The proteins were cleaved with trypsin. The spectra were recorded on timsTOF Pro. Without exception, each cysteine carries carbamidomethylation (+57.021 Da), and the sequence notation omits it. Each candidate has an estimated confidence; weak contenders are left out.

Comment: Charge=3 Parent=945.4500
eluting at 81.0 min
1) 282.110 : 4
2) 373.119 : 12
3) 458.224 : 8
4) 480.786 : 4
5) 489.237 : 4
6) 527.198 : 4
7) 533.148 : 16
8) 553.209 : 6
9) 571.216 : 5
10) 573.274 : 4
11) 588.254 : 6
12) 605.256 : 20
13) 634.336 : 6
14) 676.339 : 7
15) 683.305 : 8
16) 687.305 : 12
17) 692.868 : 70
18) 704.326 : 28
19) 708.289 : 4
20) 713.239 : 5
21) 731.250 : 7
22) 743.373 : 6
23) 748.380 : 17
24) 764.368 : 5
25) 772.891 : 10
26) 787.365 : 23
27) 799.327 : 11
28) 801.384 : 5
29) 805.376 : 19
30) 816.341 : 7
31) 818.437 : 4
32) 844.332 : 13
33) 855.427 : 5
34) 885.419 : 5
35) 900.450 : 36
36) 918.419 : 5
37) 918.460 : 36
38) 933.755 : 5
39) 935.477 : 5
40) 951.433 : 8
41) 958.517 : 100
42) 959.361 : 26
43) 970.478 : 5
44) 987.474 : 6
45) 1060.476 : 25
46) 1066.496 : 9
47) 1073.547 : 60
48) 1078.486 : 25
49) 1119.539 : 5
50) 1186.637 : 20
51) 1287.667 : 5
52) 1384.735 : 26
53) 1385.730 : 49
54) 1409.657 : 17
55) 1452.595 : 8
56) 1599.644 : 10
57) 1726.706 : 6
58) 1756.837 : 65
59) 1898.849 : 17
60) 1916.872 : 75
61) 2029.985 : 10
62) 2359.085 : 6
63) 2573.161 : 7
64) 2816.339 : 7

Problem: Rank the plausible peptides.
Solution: TNLEM(ox)VTICPDCPTLDPLNSTEGLK 99%

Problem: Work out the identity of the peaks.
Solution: 373.119 = int CPD, 458.224 = b4, 489.237 = int LEM(ox)V, 533.148 = int CPDC, 571.216 = int PDCPT, 605.256 = b5, 634.336 = y6, 687.305 = b6-NH3, 692.868 = y13^2+, 704.326 = b6, 748.380 = y7, 764.368 = y14-NH3^2+, 772.891 = y14^2+, 787.365 = b7-H2O, 805.376 = b7, 900.450 = b8-H2O, 918.460 = b8, 958.517 = y9, 1060.476 = b9-H2O, 1073.547 = y10, 1078.486 = b9, 1186.637 = y11, 1287.667 = y12, 1384.735 = y13, 1756.837 = y16, 1898.849 = y17-H2O, 1916.872 = y17, 2359.085 = y21-H2O

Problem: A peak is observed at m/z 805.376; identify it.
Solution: m/z 805.376 is due to b7, that is, the first 7 residues (TNLEMVT), charge 1+.

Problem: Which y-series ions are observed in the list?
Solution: y6, y7, y9, y10, y11, y12, y13, y14, y16 and y17.